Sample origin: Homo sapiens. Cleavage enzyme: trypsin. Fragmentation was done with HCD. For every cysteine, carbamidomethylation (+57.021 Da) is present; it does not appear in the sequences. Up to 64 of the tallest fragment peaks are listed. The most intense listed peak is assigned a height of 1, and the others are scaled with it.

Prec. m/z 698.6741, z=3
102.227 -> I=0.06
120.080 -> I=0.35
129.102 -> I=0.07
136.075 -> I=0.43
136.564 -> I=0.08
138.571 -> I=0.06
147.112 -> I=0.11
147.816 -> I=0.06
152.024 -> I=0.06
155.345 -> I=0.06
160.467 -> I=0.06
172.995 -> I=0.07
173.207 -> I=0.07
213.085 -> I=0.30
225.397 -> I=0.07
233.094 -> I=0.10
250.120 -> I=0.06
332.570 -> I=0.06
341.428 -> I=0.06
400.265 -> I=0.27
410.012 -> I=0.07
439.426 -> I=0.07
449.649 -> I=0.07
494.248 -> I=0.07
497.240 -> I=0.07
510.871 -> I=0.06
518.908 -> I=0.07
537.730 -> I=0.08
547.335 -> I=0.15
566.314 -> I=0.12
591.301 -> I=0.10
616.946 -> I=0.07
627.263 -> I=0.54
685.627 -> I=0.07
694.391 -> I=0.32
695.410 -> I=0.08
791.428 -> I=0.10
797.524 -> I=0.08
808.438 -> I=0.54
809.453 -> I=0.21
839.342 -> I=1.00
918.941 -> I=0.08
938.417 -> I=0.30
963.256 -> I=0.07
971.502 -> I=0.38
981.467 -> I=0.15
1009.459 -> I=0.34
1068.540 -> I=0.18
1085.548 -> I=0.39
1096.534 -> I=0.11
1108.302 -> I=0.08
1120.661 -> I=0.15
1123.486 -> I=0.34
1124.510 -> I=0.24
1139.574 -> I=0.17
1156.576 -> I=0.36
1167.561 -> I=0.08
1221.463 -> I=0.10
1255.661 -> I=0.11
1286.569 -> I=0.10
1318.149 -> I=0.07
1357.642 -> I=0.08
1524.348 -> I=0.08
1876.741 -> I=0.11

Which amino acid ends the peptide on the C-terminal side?
K = lysine.

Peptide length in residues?
Number of residues: 17.

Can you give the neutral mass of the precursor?
2093.000 Da. Working: subtract the proton mass 1.00728 from the m/z, then multiply by 3.

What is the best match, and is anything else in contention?
[Acetyl]-PRCGNPDVANYNFFPRK (confidence 99%)

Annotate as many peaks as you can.
120.080 F immonium, 129.102 y_1-H2O, 136.075 Y immonium, 147.112 y_1, 213.085 PD internal, 400.265 y_3, 547.335 y_4, 627.263 b_5, 694.391 y_5, 791.428 y_6-NH3, 808.438 y_6, 839.342 b_7, 938.417 b_8, 971.502 y_7, 1009.459 b_9, 1068.540 y_8-NH3, 1085.548 y_8, 1123.486 b_10, 1139.574 y_9-NH3, 1156.576 y_9, 1255.661 y_10, 1286.569 b_11